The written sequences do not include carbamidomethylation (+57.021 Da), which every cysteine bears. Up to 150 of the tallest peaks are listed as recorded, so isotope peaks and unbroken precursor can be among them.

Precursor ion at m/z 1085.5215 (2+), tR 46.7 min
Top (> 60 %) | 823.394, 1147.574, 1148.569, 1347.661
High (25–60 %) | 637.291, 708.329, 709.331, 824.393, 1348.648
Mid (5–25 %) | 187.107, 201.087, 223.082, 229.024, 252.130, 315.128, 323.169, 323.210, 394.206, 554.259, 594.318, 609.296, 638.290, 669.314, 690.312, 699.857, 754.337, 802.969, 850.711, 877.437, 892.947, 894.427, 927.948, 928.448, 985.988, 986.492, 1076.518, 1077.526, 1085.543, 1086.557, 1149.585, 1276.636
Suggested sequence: AEPPKAPEQEQAAPGPAAGGEAP (prob. 0.90)
Mods: none | Calculated monoisotopic mass: 2169.0338 Da | Error: -2.5 ppm | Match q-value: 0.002 | Source protein: Brain acid soluble protein 1 (BASP1, P80723) | Organism: Homo sapiens | Observed mass: 2169.028 Da | Cleavage: one end was not made by the enzyme | Order not shown by the fragments: A1-E2, P3-A6, P7-A12, P14-G15, P16-G20, A22-P23
Interpreted peaks:
187.107,y2 +AP
669.314,y8
823.394,y10 +PG
894.427,y11 +A
201.087,b2 +AE
594.318,b6
1276.636,b12
1347.661,b13 +A
927.948,b20²⁺
554.259,y7-H2O
708.329,y9-H2O
1076.518,precursor-H2O²⁺
315.128,internal AGGE
323.169,internal APGP
394.206,internal PGPAA
709.331,y9-H2O M+1
824.393,y10 M+1
928.448,b20²⁺ M+1

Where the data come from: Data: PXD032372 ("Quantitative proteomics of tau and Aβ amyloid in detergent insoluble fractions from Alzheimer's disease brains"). Organism: Homo sapiens. The sample was digested using Lys-N. Acquisition details: instrument Orbitrap Eclipse, fragmentation HCD.